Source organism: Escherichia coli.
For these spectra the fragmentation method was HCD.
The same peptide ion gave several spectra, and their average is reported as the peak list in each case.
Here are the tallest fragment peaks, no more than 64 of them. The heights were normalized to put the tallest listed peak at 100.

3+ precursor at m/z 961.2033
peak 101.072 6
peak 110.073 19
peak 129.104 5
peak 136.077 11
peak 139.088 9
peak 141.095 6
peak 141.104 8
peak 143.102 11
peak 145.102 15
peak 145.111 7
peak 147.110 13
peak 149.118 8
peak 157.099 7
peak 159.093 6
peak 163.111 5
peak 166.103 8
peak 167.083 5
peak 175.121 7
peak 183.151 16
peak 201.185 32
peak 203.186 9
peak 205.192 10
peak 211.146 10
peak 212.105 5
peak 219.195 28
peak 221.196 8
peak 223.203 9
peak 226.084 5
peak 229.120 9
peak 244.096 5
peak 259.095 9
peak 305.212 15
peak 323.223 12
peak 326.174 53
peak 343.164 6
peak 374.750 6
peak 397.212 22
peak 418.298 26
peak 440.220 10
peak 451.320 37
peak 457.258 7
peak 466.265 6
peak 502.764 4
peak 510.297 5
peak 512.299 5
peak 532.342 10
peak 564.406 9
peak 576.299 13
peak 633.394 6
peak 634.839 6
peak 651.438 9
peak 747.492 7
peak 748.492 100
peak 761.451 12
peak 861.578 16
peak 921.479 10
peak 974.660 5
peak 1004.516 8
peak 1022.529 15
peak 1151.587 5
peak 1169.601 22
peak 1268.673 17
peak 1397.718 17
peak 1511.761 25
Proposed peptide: [+304.2054]-INTQC[+57.0215]TFVENPLDALIPSLK[+304.2054]
Assignment confidence: 99%
Mods: an iTRAQ 8-plex tag on the N-terminus, carbamidomethylation on C5 and an iTRAQ 8-plex tag on K20 | Calculated monoisotopic mass: 2880.5880 Da | Bond coverage: 16 of 19 | Species: Escherichia coli | Stretches of unproven order: P11-A14
Labelled peaks: imm Q = 101.07, int. PL-CO = 183.15, int. PL = 211.15, int. NP = 212.11, int. EN-H2O = 226.08, int. VE = 229.12, int. EN = 244.10, cleaved tag = 305.21, int. PLD = 326.17, int. VEN = 343.16, y(4)++ = 374.75, int. PLDA = 397.21, b(1) = 418.30, int. VENP = 440.22, y(1) = 451.32, int. PLDAL = 510.30, b(2) = 532.34, y(2) = 564.41, b(3) = 633.39, y(3) = 651.44, y(4) = 748.49, b(4) = 761.45, y(5) = 861.58, b(5) = 921.48, y(6) = 974.66, b(6)-H2O = 1004.52, b(6) = 1022.53, b(7)-H2O = 1151.59, b(7) = 1169.60, b(8) = 1268.67, b(9) = 1397.72, b(10) = 1511.76